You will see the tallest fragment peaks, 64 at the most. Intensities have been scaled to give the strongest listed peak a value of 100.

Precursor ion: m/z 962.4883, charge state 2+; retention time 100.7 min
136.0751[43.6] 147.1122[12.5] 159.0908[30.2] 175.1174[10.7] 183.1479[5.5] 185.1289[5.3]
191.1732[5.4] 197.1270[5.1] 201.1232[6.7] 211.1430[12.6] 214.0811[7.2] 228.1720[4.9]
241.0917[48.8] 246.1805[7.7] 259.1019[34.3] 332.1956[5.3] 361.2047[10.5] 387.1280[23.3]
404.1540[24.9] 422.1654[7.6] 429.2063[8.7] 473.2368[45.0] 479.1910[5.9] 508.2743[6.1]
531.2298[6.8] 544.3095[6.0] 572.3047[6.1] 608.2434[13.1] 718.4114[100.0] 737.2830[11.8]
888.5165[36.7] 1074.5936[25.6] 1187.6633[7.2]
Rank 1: [Carbamidomethyl]-NSYWELWGLPLFDVK
Confidence: leaning, 75%
Runners-up: none in contention
Neutral mass: 1922.962 Da
Marked peaks:
- 718.4114: y6
- 241.0917: b2-H2O
- 473.2368: internal-PLFD
- 136.0751: imm(Y)
- 888.5165: y8
- 259.1019: b2
- 159.0908: imm(W)
- 1074.5936: y9
- 404.1540: b3-H2O
- 608.2434: b4
- 211.1430: internal-LP
- 147.1122: y1
- 737.2830: b5
- 361.2047: y3
- 246.1805: y2
- 422.1654: b3
- 508.2743: y4
- 572.3047: internal-PLFDV
- 479.1910: internal-YWE
- 183.1479: internal-LP-CO

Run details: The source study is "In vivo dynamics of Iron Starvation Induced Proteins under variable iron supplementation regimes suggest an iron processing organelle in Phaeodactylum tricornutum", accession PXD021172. The sample was prepared from Phaeodactylum tricornutum. The study follows the in vivo localisation of fluorescently tagged iron starvation induced proteins in the diatom Phaeodactylum tricornutum under different iron sources and iron status. A global proteomic analysis compared iron-deficient cells with iron-deficient cells exposed to the siderophore-analogue gallium-desferrichrome (Ga(III)-DFCH) to identify cellular responses to siderophores. Experimental condition: material: cells. Enzyme: trypsin. The instrument used was Q Exactive Plus.